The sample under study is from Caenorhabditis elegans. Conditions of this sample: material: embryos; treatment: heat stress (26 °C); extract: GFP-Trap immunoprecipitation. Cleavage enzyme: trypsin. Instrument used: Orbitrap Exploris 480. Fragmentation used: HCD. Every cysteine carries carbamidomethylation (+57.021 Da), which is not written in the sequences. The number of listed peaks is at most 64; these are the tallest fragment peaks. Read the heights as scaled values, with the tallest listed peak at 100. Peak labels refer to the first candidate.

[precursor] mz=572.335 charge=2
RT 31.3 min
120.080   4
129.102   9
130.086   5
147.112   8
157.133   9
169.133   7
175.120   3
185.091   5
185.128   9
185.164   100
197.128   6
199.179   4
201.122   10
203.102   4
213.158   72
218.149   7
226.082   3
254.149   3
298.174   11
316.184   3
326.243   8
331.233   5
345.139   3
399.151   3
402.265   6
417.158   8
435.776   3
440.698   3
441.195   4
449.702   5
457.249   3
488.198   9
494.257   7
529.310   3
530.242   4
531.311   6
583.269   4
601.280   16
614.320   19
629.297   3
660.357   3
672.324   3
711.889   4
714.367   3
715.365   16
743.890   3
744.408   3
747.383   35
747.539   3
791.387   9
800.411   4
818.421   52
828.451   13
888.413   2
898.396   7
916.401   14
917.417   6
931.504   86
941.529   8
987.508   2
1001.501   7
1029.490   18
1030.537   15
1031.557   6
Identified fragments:
- 129.102: y1-H2O
- 130.086: y1-NH3
- 147.112: y1
- 157.133: int(IA-CO)
- 185.128: int(IA)
- 185.164: a2
- 201.122: y2-NH3
- 213.158: b2
- 218.149: y2
- 326.243: b3
- 331.233: y3
- 402.265: y4
- 417.158: int(ASEE)
- 457.249: y9-H2O++
- 531.311: y5
- 660.357: y6
- 747.383: y7
- 800.411: y8-H2O
- 818.421: y8
- 931.504: y9
Possible peptides: {"IVIASEEAIAK": "almost certain, 99%"}
Modifications: none | Calculated mass: 1142.6547 Da | Share of listed intensity explained: 61% | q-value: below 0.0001 | From protein: Alanine--tRNA ligase, cytoplasmic (aars-2, O01541) | Residues: 738-748 | Species: Caenorhabditis elegans | Order not shown by the fragments: I1-V2